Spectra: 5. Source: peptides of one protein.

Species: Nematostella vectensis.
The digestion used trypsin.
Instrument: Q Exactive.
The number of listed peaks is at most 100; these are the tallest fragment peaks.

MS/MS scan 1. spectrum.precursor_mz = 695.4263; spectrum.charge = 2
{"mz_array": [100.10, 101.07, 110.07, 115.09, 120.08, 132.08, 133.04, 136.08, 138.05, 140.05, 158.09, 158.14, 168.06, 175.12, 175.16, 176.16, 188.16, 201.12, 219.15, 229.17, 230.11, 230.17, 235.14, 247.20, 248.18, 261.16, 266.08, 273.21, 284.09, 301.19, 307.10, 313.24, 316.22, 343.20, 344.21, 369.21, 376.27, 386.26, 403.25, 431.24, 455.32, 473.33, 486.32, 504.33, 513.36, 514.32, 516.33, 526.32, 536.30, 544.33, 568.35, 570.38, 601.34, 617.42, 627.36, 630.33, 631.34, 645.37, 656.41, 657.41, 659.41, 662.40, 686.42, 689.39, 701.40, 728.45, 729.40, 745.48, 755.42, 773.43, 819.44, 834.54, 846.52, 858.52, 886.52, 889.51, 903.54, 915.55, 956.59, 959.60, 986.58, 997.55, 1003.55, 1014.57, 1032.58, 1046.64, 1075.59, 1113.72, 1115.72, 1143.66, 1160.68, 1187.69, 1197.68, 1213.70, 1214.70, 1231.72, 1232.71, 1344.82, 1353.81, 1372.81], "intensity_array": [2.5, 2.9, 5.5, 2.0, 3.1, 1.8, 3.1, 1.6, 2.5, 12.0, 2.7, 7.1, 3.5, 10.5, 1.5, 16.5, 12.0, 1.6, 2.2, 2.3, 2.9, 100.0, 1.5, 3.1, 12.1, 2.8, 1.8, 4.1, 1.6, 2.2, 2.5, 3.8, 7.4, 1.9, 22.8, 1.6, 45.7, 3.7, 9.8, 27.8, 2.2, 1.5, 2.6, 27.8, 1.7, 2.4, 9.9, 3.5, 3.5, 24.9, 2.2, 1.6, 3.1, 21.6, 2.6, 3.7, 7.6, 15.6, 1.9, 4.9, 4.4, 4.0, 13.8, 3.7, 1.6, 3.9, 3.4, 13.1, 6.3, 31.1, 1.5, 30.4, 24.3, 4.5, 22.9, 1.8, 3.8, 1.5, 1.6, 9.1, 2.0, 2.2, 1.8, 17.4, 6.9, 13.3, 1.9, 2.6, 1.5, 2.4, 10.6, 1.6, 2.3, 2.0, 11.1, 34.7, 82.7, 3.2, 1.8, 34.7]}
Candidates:
  [+229.1629]-NSLTQLQK[+229.1629]	99%
Matched peaks:
230.17 → intact tag
376.27 → y1
773.43 → b5
504.33 → y2
431.24 → b2
544.33 → b3
846.52 → y5
886.52 → b6
344.21 → b1
617.42 → y3
1014.57 → b7
645.37 → b4
686.42 → p-H2O(2+)
1046.64 → y7
516.33 → a3
403.25 → a2
959.60 → y6
316.22 → a1
755.42 → b5-H2O
858.52 → a6
728.45 → y4-NH3
526.32 → b3-H2O
230.11 → internal TQ
101.07 → immonium Q
486.32 → y2-H2O
627.36 → b4-H2O
997.55 → b7-NH3
986.58 → a7
343.20 → internal LTQ
201.12 → internal SL

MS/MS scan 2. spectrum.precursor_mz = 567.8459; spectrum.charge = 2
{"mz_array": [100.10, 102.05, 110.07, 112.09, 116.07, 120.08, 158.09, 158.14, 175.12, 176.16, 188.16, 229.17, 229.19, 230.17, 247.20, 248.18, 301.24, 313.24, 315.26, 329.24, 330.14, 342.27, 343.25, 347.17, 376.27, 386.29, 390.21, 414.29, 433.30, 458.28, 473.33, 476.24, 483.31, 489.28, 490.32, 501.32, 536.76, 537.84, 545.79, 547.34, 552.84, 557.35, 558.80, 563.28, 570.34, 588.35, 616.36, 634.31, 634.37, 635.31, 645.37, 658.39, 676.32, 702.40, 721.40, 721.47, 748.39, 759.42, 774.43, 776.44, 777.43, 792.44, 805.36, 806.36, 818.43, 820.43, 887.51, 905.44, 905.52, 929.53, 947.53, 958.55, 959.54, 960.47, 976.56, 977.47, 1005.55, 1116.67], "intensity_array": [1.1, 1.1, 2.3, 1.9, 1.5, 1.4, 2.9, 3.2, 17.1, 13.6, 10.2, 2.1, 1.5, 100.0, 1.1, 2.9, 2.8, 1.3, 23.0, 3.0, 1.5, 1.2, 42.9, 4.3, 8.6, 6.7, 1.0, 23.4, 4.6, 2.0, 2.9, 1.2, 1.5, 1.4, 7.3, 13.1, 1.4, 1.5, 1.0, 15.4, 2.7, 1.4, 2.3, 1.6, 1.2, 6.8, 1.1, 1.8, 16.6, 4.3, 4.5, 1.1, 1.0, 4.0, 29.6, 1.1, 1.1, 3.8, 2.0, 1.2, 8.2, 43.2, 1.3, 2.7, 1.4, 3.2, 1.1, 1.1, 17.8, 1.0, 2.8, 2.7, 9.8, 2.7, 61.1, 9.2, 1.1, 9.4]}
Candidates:
  [+229.1629]-LASSGGGK[+229.1629]	99%
Matched peaks:
230.17 → intact tag
792.44 → y7
343.25 → b1
721.40 → y6
414.29 → b2
315.26 → a1
634.37 → y5
547.34 → y4
501.32 → b3
376.27 → y1
490.32 → y3
588.35 → b4
386.29 → a2
433.30 → y2
645.37 → b5
702.40 → b6
759.42 → b7
473.33 → a3
774.43 → y7-H2O
483.31 → b3-H2O
570.34 → b4-H2O
616.36 → y5-H2O

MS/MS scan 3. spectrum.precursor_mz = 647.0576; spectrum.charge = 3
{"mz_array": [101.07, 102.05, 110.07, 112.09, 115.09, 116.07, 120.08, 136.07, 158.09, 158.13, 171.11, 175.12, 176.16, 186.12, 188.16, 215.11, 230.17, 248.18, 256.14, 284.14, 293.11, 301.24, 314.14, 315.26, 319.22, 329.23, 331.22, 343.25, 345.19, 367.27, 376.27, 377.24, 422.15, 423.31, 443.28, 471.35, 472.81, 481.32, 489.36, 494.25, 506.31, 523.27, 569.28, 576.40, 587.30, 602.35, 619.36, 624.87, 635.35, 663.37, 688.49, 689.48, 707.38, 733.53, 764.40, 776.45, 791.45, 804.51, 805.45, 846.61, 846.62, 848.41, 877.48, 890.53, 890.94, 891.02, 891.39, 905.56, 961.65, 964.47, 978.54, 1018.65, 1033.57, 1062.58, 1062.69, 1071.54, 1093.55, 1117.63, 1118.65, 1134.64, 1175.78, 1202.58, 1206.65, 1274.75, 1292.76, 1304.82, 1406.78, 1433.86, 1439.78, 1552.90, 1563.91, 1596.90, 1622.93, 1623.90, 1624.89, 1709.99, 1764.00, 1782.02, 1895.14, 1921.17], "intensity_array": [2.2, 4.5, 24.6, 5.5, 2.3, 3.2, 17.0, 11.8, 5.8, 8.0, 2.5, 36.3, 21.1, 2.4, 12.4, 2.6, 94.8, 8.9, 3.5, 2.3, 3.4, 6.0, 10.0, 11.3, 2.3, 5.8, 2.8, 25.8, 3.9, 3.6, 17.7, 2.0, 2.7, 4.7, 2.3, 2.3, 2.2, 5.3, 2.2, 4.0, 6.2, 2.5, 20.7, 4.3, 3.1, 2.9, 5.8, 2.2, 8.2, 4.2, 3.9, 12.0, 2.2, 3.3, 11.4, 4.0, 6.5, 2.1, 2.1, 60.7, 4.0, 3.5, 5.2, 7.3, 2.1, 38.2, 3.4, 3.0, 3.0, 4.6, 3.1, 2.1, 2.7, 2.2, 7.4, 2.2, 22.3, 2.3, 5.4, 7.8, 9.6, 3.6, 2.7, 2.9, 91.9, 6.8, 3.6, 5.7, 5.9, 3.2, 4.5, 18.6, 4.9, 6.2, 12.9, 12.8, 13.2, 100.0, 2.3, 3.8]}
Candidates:
  [+229.1629]-LYEELTDLK[+229.1629]K[+229.1629]	99%
Matched peaks:
343.25 → b1
1093.55 → b7
1596.90 → y9
376.27 → y1
136.07 → immonium Y
764.40 → b4
315.26 → a1
1175.78 → y6
635.35 → b3
1062.69 → y5
1304.82 → y7
506.31 → b2
1433.86 → y8
481.32 → y4(2+)
877.48 → b5
1563.91 → b9
102.05 → immonium E
846.62 → y3
367.27 → y2(2+)
733.53 → y2
978.54 → b6
961.65 → y4
1206.65 → b8
472.81 → y4-NH3(2+)

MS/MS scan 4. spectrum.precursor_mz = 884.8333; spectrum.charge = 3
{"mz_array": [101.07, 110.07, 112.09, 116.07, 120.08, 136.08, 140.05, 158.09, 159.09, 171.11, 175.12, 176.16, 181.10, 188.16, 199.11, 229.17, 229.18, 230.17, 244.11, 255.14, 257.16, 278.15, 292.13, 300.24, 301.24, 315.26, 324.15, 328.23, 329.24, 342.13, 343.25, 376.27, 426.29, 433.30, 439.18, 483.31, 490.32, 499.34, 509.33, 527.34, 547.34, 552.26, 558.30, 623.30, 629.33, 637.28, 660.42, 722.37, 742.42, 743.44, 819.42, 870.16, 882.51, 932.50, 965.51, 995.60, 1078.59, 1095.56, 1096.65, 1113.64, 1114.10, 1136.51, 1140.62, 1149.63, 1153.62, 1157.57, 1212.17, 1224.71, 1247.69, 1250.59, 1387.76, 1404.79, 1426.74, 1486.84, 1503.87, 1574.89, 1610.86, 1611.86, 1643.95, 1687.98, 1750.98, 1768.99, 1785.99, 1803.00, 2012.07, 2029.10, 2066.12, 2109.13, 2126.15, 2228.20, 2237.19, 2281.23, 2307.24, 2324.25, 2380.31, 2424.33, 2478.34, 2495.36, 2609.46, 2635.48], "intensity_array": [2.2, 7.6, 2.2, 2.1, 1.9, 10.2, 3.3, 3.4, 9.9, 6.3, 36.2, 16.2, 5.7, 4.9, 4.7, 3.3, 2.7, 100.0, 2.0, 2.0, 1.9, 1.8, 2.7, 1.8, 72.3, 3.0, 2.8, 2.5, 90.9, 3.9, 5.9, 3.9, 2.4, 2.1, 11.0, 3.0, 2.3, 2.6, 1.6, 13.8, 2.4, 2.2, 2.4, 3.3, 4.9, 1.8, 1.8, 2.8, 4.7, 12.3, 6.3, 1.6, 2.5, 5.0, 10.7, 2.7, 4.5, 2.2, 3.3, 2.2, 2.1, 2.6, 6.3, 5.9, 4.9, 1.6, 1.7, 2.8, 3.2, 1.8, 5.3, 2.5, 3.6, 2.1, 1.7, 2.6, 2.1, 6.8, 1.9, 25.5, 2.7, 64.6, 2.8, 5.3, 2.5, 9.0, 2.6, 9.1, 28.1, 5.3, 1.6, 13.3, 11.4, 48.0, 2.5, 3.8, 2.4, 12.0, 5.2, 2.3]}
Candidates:
  [+229.1629]-VPTPPEDLAVYQTLRPTVTAVR	99%
Matched peaks:
230.17 → intact tag
329.24 → b1
301.24 → a1
2324.25 → y21
175.12 → y1
2126.15 → y19
1687.98 → y15
527.34 → b3
743.44 → y7
2307.24 → y21-NH3
439.18 → internal PPED
965.51 → b7
136.08 → immonium Y
2109.13 → y19-NH3
2029.10 → y18
171.11 → internal AV
1149.63 → b9
181.10 → internal PT-H2O
1387.76 → y12-NH3
1803.00 → y16
1153.62 → y21-H2O(2+)
199.11 → internal PT
1078.59 → b8
342.13 → internal PED
158.09 → y1-NH3
1096.65 → y10-NH3
623.30 → internal PPEDLA
324.15 → internal PPE
1224.71 → y11-NH3
1785.99 → y16-NH3
292.13 → internal YQ
995.60 → y9-NH3
1574.89 → y14
499.34 → a3
882.51 → y8-NH3
2012.07 → y18-NH3
1404.79 → y12
426.29 → b2
552.26 → internal PPEDL
101.07 → immonium Q
112.09 → immonium R-NH3
1114.10 → y20(2+)
1486.84 → y13-NH3
257.16 → y2-NH3
637.28 → internal PTPPED
1503.87 → y13
509.33 → b3-H2O

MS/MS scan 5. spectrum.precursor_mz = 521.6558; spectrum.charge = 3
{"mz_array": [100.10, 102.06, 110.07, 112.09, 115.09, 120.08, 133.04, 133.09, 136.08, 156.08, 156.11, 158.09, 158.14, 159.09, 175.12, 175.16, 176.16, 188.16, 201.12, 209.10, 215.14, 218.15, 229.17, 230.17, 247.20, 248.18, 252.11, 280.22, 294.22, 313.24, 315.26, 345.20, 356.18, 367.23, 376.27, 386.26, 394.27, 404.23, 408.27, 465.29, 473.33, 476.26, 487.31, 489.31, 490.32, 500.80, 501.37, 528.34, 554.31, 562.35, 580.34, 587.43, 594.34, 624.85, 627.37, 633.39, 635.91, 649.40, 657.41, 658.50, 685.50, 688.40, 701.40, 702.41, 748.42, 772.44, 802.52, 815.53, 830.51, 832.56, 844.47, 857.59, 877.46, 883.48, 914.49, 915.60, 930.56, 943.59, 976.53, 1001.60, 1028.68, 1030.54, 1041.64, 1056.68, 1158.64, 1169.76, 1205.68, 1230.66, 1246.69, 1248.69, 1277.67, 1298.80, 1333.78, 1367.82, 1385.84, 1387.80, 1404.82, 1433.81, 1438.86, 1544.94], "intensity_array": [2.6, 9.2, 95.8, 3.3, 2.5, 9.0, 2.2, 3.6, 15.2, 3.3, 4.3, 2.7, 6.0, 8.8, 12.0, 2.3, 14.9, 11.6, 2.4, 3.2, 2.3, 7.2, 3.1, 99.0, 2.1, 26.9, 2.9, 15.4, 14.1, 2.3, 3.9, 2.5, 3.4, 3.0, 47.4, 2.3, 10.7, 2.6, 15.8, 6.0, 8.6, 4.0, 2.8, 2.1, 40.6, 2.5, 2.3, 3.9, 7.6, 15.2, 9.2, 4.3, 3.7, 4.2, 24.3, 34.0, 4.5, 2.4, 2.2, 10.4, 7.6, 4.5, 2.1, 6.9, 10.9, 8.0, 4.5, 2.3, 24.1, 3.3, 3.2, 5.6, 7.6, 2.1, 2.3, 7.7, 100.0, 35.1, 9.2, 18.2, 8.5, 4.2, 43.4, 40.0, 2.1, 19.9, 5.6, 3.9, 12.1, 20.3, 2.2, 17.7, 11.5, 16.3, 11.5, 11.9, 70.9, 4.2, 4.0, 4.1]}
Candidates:
  [+229.1629]-K[+229.1629]VEDAWK[+229.1629]	99%
Matched peaks:
930.56 → b4
230.17 → intact tag
376.27 → y1
633.39 → y3
1001.60 → b5
408.27 → b3(2+)
562.35 → y2
294.22 → b1(2+)
748.42 → y4
658.50 → a2
102.06 → immonium E
976.53 → y6
159.09 → immonium W
877.46 → y5
587.43 → b1
594.34 → b6(2+)
815.53 → b3

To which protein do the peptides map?
AAA+ ATPase domain-containing protein (NEMVEDRAFT_v1g175144, A7SWW2).